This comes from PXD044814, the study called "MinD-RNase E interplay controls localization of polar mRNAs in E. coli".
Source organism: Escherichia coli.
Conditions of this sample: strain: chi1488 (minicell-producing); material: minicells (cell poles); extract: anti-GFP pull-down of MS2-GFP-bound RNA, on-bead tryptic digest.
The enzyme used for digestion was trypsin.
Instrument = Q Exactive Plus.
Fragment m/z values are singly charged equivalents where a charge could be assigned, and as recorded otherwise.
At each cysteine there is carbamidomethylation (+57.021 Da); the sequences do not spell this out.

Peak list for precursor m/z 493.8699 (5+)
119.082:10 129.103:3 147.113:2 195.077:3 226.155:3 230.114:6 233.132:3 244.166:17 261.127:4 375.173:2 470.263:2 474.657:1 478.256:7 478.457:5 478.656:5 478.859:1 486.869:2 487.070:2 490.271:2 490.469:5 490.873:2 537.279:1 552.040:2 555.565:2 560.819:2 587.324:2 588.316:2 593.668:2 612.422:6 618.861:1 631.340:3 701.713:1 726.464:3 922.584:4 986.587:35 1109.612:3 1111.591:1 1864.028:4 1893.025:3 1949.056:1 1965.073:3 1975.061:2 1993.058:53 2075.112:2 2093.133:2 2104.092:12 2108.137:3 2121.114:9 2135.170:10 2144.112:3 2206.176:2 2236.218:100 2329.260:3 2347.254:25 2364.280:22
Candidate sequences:
  TQTAERPSTTRPARQQAVIEPK (0.90)
Precursor mass error: -0.6 ppm
Bond coverage: 8 of 21
Source protein: Cell division protein DamX (damX, P11557)
Location: 245-266
Organism: Escherichia coli
Explained peaks:
* 129.103 = y1-H2O
* 147.113 = y1
* 226.155 = y2-H2O
* 230.114 = b2
* 244.166 = y2
* 490.271 = p-H2O 5+
* 490.469 = p-NH3 5+
* 593.668 = y16 3+
* 618.861 = y11 2+
* 1109.612 = y20-H2O 2+
* 1111.591 = b20 2+
* 2075.112 = b19-H2O
* 2093.133 = b19
* 2135.170 = y19
* 2236.218 = y20
* 2347.254 = y21-NH3
* 2364.280 = y21